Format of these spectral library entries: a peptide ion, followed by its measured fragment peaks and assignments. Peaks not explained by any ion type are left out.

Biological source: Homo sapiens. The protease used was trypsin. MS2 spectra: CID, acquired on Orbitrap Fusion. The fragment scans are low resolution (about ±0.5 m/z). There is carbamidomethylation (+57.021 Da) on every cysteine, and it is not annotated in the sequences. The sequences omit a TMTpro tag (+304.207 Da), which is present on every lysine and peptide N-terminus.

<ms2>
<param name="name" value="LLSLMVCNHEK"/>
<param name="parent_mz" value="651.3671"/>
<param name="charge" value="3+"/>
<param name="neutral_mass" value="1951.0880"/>
<ions>
<Peak mz="645.73" i="100" annotation="p-H2O 3+"/>
<Peak mz="451.32" i="75" annotation="y1"/>
<Peak mz="751.53" i="66" annotation="b10 2+"/>
<Peak mz="580.35" i="53" annotation="y2"/>
<Peak mz="862.59" i="37" annotation="b5"/>
<Peak mz="686.97" i="36" annotation="b9 2+"/>
<Peak mz="961.60" i="28" annotation="b6"/>
<Peak mz="496.37" i="27" annotation="y5 2+"/>
<Peak mz="731.50" i="23" annotation="b4"/>
<Peak mz="545.81" i="22" annotation="y6 2+"/>
<Peak mz="717.57" i="21" annotation="y3"/>
<Peak mz="359.20" i="16" annotation="y3 2+"/>
<Peak mz="991.56" i="13" annotation="y5"/>
<Peak mz="1235.65" i="11" annotation="b8"/>
<Peak mz="416.24" i="11" annotation="y4 2+"/>
<Peak mz="962.64" i="10" annotation="b6 iso1"/>
<Peak mz="581.30" i="10" annotation="y2 iso1"/>
<Peak mz="863.60" i="10" annotation="b5 iso1"/>
<Peak mz="718.56" i="9" annotation="y3 iso1"/>
<Peak mz="668.10" i="9" annotation="y8 2+"/>
<Peak mz="768.12" i="9" annotation="y10 2+"/>
</ions>
</ms2>
Confidence in the match: 99%

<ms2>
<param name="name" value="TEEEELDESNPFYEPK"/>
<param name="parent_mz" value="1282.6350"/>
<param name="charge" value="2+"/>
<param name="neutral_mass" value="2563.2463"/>
<ions>
<Peak mz="548.44" i="100" annotation="y2"/>
<Peak mz="1480.63" i="65" annotation="b10"/>
<Peak mz="1150.57" i="58" annotation="b7"/>
<Peak mz="1084.66" i="56" annotation="y6"/>
<Peak mz="1414.78" i="33" annotation="y9"/>
<Peak mz="1366.60" i="24" annotation="b9"/>
<Peak mz="1887.83" i="19" annotation="b13"/>
<Peak mz="1035.52" i="18" annotation="b6"/>
<Peak mz="1529.78" i="18" annotation="y10"/>
<Peak mz="677.47" i="17" annotation="y3"/>
<Peak mz="1481.75" i="17" annotation="b10 iso1"/>
<Peak mz="1151.51" i="14" annotation="b7 iso1"/>
<Peak mz="451.35" i="13" annotation="y1"/>
<Peak mz="1273.72" i="13" annotation="p-H2O 2+"/>
<Peak mz="1198.64" i="13" annotation="y7"/>
<Peak mz="1888.85" i="12" annotation="b13 iso1"/>
<Peak mz="1462.69" i="12" annotation="b10-H2O"/>
<Peak mz="840.44" i="12" annotation="y4"/>
<Peak mz="1085.63" i="11" annotation="y6 iso1"/>
<Peak mz="1415.67" i="11" annotation="y9 iso1"/>
</ions>
</ms2>
Confidence in the match: 99%

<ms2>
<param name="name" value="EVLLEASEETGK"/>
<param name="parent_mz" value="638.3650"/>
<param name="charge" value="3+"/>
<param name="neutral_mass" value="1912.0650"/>
<ions>
<Peak mz="703.57" i="100" annotation="b10 2+"/>
<Peak mz="508.35" i="59" annotation="y2"/>
<Peak mz="723.06" i="47" annotation="b11-H2O 2+"/>
<Peak mz="579.46" i="33" annotation="b8-H2O 2+"/>
<Peak mz="653.03" i="32" annotation="b9 2+"/>
<Peak mz="451.32" i="27" annotation="y1"/>
<Peak mz="609.41" i="26" annotation="y3"/>
<Peak mz="632.35" i="22" annotation="p-H2O 3+"/>
<Peak mz="480.45" i="20" annotation="b6 2+"/>
<Peak mz="444.91" i="15" annotation="b5 2+"/>
<Peak mz="514.97" i="12" annotation="b7-H2O 2+"/>
<Peak mz="509.41" i="11" annotation="y2 iso1"/>
<Peak mz="720.42" i="11" annotation="y4-H2O"/>
<Peak mz="738.41" i="10" annotation="y4"/>
<Peak mz="959.61" i="9" annotation="b6"/>
<Peak mz="523.92" i="8" annotation="b7 2+"/>
<Peak mz="610.35" i="7" annotation="y3 iso1"/>
<Peak mz="888.52" i="7" annotation="b5"/>
<Peak mz="468.75" i="6" annotation="y6-H2O 2+"/>
<Peak mz="588.38" i="6" annotation="b8 2+"/>
<Peak mz="759.57" i="6" annotation="b4"/>
<Peak mz="1046.64" i="5" annotation="b7"/>
<Peak mz="452.27" i="5" annotation="y1 iso1"/>
<Peak mz="960.60" i="4" annotation="b6 iso1"/>
<Peak mz="477.95" i="4" annotation="y6 2+"/>
</ions>
</ms2>
Confidence in the match: 99%

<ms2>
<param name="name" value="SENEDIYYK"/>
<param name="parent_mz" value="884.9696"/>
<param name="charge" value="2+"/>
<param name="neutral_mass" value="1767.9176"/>
<ions>
<Peak mz="992.54" i="100" annotation="b6"/>
<Peak mz="451.36" i="91" annotation="y1"/>
<Peak mz="614.41" i="85" annotation="y2"/>
<Peak mz="777.54" i="74" annotation="y3"/>
<Peak mz="1318.68" i="73" annotation="b8"/>
<Peak mz="764.43" i="68" annotation="b4"/>
<Peak mz="1155.59" i="67" annotation="b7"/>
<Peak mz="1005.55" i="64" annotation="y5"/>
<Peak mz="875.84" i="62" annotation="p-H2O 2+"/>
<Peak mz="879.36" i="49" annotation="b5"/>
<Peak mz="521.32" i="46" annotation="b2"/>
<Peak mz="851.52" i="36" annotation="a5"/>
<Peak mz="1134.79" i="33" annotation="y6"/>
</ions>
</ms2>
Confidence in the match: 99%

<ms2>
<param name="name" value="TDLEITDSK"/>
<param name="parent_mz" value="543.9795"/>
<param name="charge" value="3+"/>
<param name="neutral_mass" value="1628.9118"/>
<ions>
<Peak mz="438.85" i="100" annotation="b5 2+"/>
<Peak mz="451.30" i="86" annotation="y1"/>
<Peak mz="538.10" i="86" annotation="p-H2O 3+"/>
<Peak mz="590.51" i="77" annotation="b8 2+"/>
<Peak mz="489.18" i="65" annotation="b6 2+"/>
<Peak mz="763.35" i="41" annotation="b4"/>
<Peak mz="480.30" i="39" annotation="b6-H2O 2+"/>
<Peak mz="653.42" i="27" annotation="y3"/>
<Peak mz="368.71" i="24" annotation="y4-H2O 2+"/>
<Peak mz="377.76" i="24" annotation="y4 2+"/>
<Peak mz="876.51" i="20" annotation="b5"/>
<Peak mz="452.32" i="14" annotation="y1 iso1"/>
<Peak mz="754.46" i="14" annotation="y4"/>
<Peak mz="764.39" i="14" annotation="b4 iso1"/>
<Peak mz="635.33" i="12" annotation="y3-H2O"/>
<Peak mz="736.44" i="11" annotation="y4-H2O"/>
<Peak mz="877.55" i="9" annotation="b5 iso1"/>
<Peak mz="434.12" i="8" annotation="y5 2+"/>
<Peak mz="654.31" i="6" annotation="y3 iso1"/>
<Peak mz="382.30" i="6" annotation="b4 2+"/>
<Peak mz="520.32" i="6" annotation="y2-H2O"/>
</ions>
</ms2>
Confidence in the match: 99%